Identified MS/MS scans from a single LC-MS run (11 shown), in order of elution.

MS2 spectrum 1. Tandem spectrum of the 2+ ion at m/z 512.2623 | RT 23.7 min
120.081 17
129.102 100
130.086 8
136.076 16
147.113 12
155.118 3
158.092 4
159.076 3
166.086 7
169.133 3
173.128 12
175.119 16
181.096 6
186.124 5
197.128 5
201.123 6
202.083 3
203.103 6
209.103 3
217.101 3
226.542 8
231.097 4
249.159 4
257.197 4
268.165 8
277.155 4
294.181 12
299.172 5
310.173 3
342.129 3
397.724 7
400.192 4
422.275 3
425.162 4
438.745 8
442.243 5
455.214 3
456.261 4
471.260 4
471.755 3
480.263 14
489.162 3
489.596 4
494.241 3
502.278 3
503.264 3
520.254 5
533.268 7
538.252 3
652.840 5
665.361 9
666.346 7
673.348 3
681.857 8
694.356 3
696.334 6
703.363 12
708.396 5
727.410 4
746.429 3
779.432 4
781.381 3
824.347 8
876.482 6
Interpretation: M[+15.9949]PEDIKKF
Estimated confidence: strong, 90%
Calculated mass: 1022.5107 Da
Mass error: -0.6 ppm
Bond coverage: 6 of 7
Protein's organism: Fervidobacterium pennivorans
Annotation: 120.081 F immonium; 166.086 y1+; 181.096 b2-CH4SO+; 217.101 a2+; 277.155 y2-NH3+; 294.181 y2+; 422.275 y3+; 438.745 y7++; 480.263 precursor-CH4SO++; 489.162 b4+; 538.252 b5-CH4SO+; 666.346 b6-CH4SO+; 779.432 y6+; 876.482 y7+

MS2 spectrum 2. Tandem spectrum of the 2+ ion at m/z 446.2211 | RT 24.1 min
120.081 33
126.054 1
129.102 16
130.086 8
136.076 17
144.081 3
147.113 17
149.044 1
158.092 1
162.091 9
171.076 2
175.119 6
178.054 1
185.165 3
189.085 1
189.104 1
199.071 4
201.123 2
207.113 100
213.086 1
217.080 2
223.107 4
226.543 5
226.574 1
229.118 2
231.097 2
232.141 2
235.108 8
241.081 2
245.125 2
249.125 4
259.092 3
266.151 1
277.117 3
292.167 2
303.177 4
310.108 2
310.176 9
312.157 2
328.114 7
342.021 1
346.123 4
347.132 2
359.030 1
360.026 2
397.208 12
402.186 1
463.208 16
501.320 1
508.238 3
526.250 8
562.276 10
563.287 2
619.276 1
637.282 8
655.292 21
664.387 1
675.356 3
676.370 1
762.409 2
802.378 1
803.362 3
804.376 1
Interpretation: ESLVC[+57.0215]AGR
Estimated confidence: strong, 90%
Calculated mass: 890.4280 Da
Mass error: -0.4 ppm
Bond coverage: 6 of 7
Protein's organism: Fervidobacterium pennivorans
Annotation: 158.092 y1-NH3+; 175.119 y1+; 189.085 a2+; 199.071 b2-H2O+; 217.080 b2+; 232.141 y2+; 303.177 y3+; 312.157 b3-H2O+; 463.208 y4+; 562.276 y5+; 675.356 y6+

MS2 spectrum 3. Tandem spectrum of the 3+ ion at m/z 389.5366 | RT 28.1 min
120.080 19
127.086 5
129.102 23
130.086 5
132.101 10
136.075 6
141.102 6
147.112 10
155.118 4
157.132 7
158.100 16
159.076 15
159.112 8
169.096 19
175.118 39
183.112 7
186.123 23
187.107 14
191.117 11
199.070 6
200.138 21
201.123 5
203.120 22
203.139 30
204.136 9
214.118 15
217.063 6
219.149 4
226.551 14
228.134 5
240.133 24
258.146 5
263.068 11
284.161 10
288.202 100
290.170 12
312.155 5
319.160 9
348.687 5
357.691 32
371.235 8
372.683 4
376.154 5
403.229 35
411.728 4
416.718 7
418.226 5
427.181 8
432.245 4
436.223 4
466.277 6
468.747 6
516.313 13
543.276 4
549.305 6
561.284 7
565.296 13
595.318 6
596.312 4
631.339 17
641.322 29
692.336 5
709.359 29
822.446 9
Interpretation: MVNINEYKR
Estimated confidence: very strong, 99%
Calculated mass: 1165.5914 Da
Mass error: -2.9 ppm
Bond coverage: 6 of 8
Protein's organism: Fervidobacterium pennivorans
Annotation: 136.075 Y immonium; 175.118 y1+; 203.120 a2+; 411.728 y6++; 466.277 y3+; 468.747 y7++; 595.318 y4+; 692.336 y5-NH3+; 709.359 y5+; 822.446 y6+

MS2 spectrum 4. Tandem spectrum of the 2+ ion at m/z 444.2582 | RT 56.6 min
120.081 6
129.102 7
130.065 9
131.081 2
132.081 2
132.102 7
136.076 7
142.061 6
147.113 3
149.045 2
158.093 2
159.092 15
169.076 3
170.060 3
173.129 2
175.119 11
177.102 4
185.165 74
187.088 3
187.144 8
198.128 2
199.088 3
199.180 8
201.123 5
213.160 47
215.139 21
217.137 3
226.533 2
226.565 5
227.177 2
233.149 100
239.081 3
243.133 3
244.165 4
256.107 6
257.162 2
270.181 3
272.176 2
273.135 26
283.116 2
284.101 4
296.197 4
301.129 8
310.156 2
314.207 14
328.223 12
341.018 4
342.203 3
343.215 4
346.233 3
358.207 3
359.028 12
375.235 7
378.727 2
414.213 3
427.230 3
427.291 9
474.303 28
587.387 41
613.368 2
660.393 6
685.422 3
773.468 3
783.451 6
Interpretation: NWIVTVR
Estimated confidence: very strong, 99%
Calculated mass: 886.5025 Da
Mass error: -0.7 ppm
Bond coverage: 5 of 6
Protein's organism: Fervidobacterium pennivorans
Annotation: 158.093 y1-NH3+; 159.092 W immonium; 175.119 y1+; 257.162 y2-NH3+; 273.135 a2+; 283.116 b2-H2O+; 284.101 b2-NH3+; 296.197 internal-IVT-H2O; 301.129 b2+; 314.207 internal-IVT; 358.207 y3-NH3+; 375.235 y3+; 378.727 y6-NH3++; 414.213 b3+; 474.303 y4+; 587.387 y5+; 773.468 y6+

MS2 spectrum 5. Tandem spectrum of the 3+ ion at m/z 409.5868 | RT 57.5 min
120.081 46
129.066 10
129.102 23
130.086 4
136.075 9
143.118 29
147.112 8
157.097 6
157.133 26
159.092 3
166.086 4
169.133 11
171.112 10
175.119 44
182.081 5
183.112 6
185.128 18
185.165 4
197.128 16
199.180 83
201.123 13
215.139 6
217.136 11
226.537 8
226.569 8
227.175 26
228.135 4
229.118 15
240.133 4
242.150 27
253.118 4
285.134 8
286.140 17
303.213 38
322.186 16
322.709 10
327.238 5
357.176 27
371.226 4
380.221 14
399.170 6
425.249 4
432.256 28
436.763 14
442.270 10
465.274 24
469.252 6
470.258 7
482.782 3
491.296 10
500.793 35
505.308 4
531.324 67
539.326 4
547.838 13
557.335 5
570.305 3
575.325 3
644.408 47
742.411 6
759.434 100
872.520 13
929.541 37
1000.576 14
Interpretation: ILAGLDIVEKR
Estimated confidence: very strong, 99%
Calculated mass: 1225.7394 Da
Mass error: -0.7 ppm
Bond coverage: 10 of 10
Protein's organism: Fervidobacterium pennivorans
Annotation: 129.066 internal-AG; 143.118 internal-GL-CO; 157.133 internal-LA-CO; 171.112 internal-GL; 175.119 y1+; 185.128 internal-LA; 199.180 a2+; 201.123 internal-LD-CO; 227.175 b2+; 229.118 internal-LD; 242.150 internal-LAG; 286.140 internal-GLD; 303.213 y2+; 322.709 y5++; 357.176 internal-AGLD; 380.221 y6++; 432.256 y3+; 436.763 y7++; 465.274 y8++; 500.793 y9++; 531.324 y4+; 557.335 y10++; 644.408 y5+; 742.411 y6-NH3+; 759.434 y6+; 872.520 y7+; 929.541 y8+; 1000.576 y9+

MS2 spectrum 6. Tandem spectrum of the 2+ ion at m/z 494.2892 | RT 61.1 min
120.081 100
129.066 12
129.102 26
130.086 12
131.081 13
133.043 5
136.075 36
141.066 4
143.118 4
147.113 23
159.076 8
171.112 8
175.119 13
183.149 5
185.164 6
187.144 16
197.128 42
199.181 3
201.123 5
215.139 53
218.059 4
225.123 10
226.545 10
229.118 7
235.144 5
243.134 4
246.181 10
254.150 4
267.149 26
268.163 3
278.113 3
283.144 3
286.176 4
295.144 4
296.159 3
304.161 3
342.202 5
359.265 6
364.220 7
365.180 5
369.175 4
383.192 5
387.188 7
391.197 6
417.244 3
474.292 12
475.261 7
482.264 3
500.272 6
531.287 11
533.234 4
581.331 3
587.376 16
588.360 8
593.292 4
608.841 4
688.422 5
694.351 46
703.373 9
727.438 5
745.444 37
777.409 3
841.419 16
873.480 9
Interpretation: EIGTLDLVK
Estimated confidence: very strong, 99%
Calculated mass: 986.5648 Da
Mass error: -1.0 ppm
Bond coverage: 7 of 8
Protein's organism: Fervidobacterium pennivorans
Annotation: 129.102 y1-H2O+; 130.086 y1-NH3+; 147.113 y1+; 215.139 a2+; 225.123 b2-H2O+; 243.134 b2+; 246.181 y2+; 342.202 internal-LDL; 359.265 y3+; 364.220 y7-H2O++; 383.192 b4-H2O+; 387.188 internal-GTLD; 474.292 y4+; 587.376 y5+; 688.422 y6+; 727.438 y7-H2O+; 745.444 y7+
Likely also present: FFYNLER/2 at m/z 494.75, with 175.119 y1+; 295.144 b2+; 304.161 y2+; 417.244 y3+; 531.287 y4+; 694.351 y5+; 841.419 y6+

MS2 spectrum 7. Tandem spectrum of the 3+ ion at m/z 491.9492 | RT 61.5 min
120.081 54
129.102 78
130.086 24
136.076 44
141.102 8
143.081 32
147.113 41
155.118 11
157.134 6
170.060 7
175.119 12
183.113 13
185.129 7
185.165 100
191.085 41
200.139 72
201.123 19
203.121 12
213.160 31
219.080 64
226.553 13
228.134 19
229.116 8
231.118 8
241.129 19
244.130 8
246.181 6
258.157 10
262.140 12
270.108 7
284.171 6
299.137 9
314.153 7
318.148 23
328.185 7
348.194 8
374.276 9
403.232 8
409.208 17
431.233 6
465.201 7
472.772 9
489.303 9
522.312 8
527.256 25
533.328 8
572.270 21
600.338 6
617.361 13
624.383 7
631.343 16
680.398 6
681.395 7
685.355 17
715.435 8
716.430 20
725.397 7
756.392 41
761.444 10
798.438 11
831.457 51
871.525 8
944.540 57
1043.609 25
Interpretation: VLSMVLDVQDKVK
Estimated confidence: very strong, 99%
Calculated mass: 1472.8273 Da
Mass error: -1.0 ppm
Bond coverage: 10 of 12
Protein's organism: Fervidobacterium pennivorans
Annotation: 129.102 y1-H2O+; 130.086 y1-NH3+; 147.113 y1+; 185.165 a2+; 213.160 b2+; 246.181 y2+; 318.148 internal-SMV; 328.185 internal-VLD; 374.276 y3+; 431.233 b4+; 472.772 y8++; 489.303 y4+; 522.312 y9++; 600.338 y5-NH3+; 617.361 y5+; 631.343 y11++; 716.430 y6+; 831.457 y7+; 944.540 y8+; 1043.609 y9+

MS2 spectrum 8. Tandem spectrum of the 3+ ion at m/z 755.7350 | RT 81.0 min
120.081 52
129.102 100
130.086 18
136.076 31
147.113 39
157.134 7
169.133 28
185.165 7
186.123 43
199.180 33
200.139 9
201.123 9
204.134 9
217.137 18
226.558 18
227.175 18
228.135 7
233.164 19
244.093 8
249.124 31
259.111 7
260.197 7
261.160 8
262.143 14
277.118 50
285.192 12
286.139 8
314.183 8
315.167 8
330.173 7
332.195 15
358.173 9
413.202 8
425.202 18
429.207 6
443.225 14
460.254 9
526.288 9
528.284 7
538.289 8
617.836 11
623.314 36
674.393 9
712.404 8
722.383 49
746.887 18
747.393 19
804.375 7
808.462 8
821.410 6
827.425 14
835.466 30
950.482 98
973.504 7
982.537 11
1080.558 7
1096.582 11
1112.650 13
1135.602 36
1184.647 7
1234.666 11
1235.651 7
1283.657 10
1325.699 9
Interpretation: AKNDLGIDLGTANFIVYQQGK
Estimated confidence: very strong, 99%
Calculated mass: 2264.1801 Da
Mass error: +1.4 ppm
Bond coverage: 15 of 20
Annotation: 120.081 F immonium; 129.102 y1-H2O+; 130.086 y1-NH3+; 136.076 Y immonium; 147.113 y1+; 186.123 y2-H2O+; 200.139 b2+; 204.134 y2+; 286.139 internal-DLG; 314.183 b3+; 315.167 y3-NH3+; 332.195 y3+; 358.173 internal-KND; 429.207 b4+; 443.225 y4-NH3+; 460.254 y4+; 623.314 y5+; 712.404 b7+; 722.383 y6+; 827.425 b8+; 835.466 y7+; 982.537 y8+; 1080.558 b11-H2O+; 1096.582 y9+; 1283.657 b13+; 1325.699 y12+

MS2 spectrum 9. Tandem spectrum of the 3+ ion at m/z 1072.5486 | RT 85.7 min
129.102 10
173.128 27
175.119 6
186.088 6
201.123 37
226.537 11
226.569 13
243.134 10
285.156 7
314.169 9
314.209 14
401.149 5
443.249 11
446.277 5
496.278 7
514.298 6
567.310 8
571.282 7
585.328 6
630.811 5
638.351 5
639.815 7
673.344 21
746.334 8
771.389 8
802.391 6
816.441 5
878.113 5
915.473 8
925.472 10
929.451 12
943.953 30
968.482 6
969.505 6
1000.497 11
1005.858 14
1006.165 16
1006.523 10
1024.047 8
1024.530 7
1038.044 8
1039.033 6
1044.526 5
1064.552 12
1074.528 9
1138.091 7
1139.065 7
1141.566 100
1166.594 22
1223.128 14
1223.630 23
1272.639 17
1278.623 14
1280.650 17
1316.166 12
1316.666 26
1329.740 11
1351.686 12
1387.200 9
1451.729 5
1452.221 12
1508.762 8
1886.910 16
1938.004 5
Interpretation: TVLEAAADLGFKIPTLC[+57.0215]HHPELEPIGAC[+57.0215]R
Estimated confidence: very strong, 99%
Calculated mass: 3214.6267 Da
Mass error: -0.9 ppm
Bond coverage: 19 of 28
Protein's organism: Fervidobacterium pennivorans
Annotation: 173.128 a2+; 175.119 y1+; 201.123 b2+; 243.134 internal-LE; 314.169 internal-LEA; 314.209 b3+; 443.249 b4+; 446.277 internal-LGFK; 496.278 b5-H2O+; 567.310 b6-H2O+; 571.282 y10++; 585.328 b6+; 630.811 y11-H2O++; 638.351 b7-H2O+; 639.815 y11++; 673.344 y6+; 771.389 b8+; 802.391 y7+; 915.473 y8+; 943.953 y16++; 969.505 b18++; 1000.497 y17++; 1038.044 b19++; 1044.526 y9+; 1064.552 y18++; 1138.091 y19++; 1141.566 y10+; 1166.594 y20++; 1223.128 y21++; 1223.630 y21++ isotope; 1278.623 y11+; 1280.650 y22++; 1316.166 y23++; 1316.666 y23++ isotope; 1329.740 b13+; 1351.686 y24++; 1387.200 y25++; 1451.729 y26++; 1452.221 y26++ isotope; 1886.910 y16+; 1938.004 b18+

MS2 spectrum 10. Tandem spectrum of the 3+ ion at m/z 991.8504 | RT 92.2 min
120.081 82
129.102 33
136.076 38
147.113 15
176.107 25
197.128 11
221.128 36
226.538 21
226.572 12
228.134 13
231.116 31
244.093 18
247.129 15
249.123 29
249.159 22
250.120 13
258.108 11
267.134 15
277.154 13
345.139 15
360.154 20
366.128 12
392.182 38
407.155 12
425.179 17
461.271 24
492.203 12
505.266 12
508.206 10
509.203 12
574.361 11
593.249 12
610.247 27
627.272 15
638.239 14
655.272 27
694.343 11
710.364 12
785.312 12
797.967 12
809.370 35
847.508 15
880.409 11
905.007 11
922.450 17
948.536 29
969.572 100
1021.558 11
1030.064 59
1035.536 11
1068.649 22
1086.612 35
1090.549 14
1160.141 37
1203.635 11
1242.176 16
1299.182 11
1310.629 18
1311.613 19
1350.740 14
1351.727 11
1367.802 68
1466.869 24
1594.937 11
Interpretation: FTENYFIYSDVQVGGGKVPANLLSNLK
Estimated confidence: very strong, 99%
Calculated mass: 2972.5284 Da
Mass error: +0.3 ppm
Bond coverage: 16 of 26
Protein's organism: Fervidobacterium pennivorans
Annotation: 120.081 F immonium; 129.102 y1-H2O+; 136.076 Y immonium; 147.113 y1+; 197.128 internal-VP; 221.128 a2+; 228.134 internal-VQ; 231.116 b2-H2O+; 244.093 internal-EN; 249.123 b2+; 249.159 internal-IY-CO; 277.154 internal-IY; 345.139 internal-TEN; 360.154 b3-H2O+; 366.128 internal-YSD; 407.155 internal-ENY; 425.179 internal-NYF; 461.271 y4+; 492.203 b4+; 508.206 internal-TENY; 574.361 y5+; 638.239 b5-NH3+; 655.272 b5+; 785.312 b6-NH3+; 797.967 y16++; 847.508 y17++; 905.007 y18++; 948.536 y19++; 969.572 y9+; 1021.558 y20-NH3++; 1030.064 y20++; 1068.649 y10+; 1086.612 y21++; 1160.141 y22++; 1367.802 y14+; 1466.869 y15+; 1594.937 y16+

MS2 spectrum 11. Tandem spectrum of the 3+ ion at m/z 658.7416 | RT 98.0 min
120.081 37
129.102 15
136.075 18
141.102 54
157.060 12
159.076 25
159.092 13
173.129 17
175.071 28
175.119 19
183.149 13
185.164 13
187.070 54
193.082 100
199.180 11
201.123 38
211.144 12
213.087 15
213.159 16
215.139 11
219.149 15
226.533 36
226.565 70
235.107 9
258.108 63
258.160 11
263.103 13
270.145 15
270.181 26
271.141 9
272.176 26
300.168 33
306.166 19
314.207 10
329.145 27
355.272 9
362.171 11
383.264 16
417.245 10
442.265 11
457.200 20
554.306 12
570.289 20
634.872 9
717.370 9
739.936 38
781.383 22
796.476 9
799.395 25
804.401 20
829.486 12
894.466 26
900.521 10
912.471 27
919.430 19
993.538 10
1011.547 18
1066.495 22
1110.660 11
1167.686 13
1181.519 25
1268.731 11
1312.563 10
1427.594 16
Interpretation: IGVLLPLTGPLAAAGDLVKR
Estimated confidence: strong, 90%
Calculated mass: 1973.2037 Da
Mass error: -0.4 ppm
Bond coverage: 9 of 19
Protein's organism: Fervidobacterium pennivorans
Annotation: 175.119 y1+; 270.181 b3+; 355.272 a4+; 383.264 b4+; 634.872 y13++; 739.936 y15++; 796.476 y16++; 829.486 y8+; 900.521 y9+; 1110.660 y11+; 1167.686 y12+; 1268.731 y13+
Likely also present: IWVFDMDFDSYHLER/3 at m/z 658.30, with 300.168 b2+; 417.245 y3+; 554.306 y4+; 717.370 y5+; 804.401 y6+; 919.430 y7+; 1066.495 y8+; 1181.519 y9+; 1312.563 y10+; 1427.594 y11+

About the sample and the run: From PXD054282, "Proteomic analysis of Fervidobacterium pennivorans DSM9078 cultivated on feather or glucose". organism=Fervidobacterium pennivorans DSM 9078. Recorded for this sample: strain: DSM 9078; genome: CP003260. Protease for the digest: trypsin. Spectrometer: Orbitrap Exploris 480.